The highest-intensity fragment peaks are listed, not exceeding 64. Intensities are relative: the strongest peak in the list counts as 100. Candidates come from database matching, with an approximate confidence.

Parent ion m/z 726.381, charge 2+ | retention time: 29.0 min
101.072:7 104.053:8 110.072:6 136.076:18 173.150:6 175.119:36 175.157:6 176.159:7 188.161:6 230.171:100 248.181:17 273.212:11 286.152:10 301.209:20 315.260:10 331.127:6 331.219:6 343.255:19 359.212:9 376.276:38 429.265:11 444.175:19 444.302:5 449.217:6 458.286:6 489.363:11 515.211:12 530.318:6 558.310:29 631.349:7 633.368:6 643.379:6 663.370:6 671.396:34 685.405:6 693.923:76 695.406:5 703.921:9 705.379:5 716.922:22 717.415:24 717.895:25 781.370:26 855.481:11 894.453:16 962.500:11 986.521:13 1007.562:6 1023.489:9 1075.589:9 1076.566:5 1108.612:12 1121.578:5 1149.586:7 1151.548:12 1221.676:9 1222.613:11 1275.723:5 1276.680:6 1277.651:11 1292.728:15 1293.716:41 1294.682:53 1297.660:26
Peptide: (tmt)-AQELPSMYQR - 0.99
Taxon: Rattus norvegicus; Neutral mass: 1450.747 Da; Peptide ends: one end was not made by the enzyme
Fragment ions:
* 101.072 = imm. Q
* 104.053 = imm. M
* 136.076 = imm. Y
* 175.119 = y1
* 230.171 = tag ion
* 273.212 = a1
* 286.152 = y2-17
* 301.209 = b1
* 429.265 = b2
* 449.217 = y3-17
* 530.318 = a3
* 558.310 = b3
* 671.396 = b4
* 781.370 = y6
* 855.481 = b6
* 894.453 = y7
* 986.521 = b7
* 1023.489 = y8
* 1149.586 = b8
* 1151.548 = y9
* 1277.651 = b9

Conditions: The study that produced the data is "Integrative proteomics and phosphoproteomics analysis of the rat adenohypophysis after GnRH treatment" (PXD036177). Sample: Rattus norvegicus. Digestion: trypsin. The peptide ions were fragmented by HCD; the mass spectrometer was Q Exactive HF.